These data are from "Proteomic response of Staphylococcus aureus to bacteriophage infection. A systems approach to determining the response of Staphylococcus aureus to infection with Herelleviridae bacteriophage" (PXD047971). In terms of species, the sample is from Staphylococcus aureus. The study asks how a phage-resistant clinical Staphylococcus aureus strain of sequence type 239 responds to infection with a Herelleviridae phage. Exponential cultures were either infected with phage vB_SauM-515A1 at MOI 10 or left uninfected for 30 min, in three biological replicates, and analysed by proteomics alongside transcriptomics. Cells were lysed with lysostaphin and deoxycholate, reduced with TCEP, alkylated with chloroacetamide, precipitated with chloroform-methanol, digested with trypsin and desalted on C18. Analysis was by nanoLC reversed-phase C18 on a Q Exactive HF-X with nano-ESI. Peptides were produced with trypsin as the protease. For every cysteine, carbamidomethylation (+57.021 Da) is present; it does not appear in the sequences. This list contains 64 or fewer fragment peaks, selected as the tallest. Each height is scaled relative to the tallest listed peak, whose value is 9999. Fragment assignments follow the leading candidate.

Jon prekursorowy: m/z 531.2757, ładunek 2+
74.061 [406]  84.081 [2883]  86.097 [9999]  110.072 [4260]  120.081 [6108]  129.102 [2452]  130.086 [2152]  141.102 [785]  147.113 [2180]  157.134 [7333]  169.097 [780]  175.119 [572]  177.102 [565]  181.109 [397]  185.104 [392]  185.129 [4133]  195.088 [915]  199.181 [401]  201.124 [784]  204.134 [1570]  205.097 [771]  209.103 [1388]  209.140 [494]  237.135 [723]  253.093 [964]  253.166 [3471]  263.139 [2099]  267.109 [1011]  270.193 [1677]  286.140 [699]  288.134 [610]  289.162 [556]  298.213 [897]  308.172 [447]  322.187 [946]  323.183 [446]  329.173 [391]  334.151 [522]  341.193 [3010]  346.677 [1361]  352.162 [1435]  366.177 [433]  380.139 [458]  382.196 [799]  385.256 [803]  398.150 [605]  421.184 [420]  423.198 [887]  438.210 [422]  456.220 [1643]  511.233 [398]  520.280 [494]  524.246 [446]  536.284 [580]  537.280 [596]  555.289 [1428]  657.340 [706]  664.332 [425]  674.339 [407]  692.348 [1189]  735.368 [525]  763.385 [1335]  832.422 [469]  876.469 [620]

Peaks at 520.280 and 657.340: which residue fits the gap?
Peak-to-peak difference 137.060; matches histidine (H), residue mass 137.059.

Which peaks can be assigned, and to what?
y1+ (147.113), y4+ (520.280), y5+ (657.340), y5++ (329.173), b2+ (205.097), y1-H2O+ (129.102), y1-NH3+ (130.086), b3-H2O+ (288.134), a2+ (177.102), int. VHE (366.177), int. HEM-H2O (380.139), int. HEM (398.150), int. HEMI (511.233), immonium T (74.061), immonium K-NH3 (84.081), immonium L/I (86.097), immonium H (110.072), immonium F (120.081)

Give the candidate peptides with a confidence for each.
  FGTVHEMIK - 99%

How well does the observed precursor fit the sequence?
The error is -0.7 ppm, given a calculated m/z of 531.2761.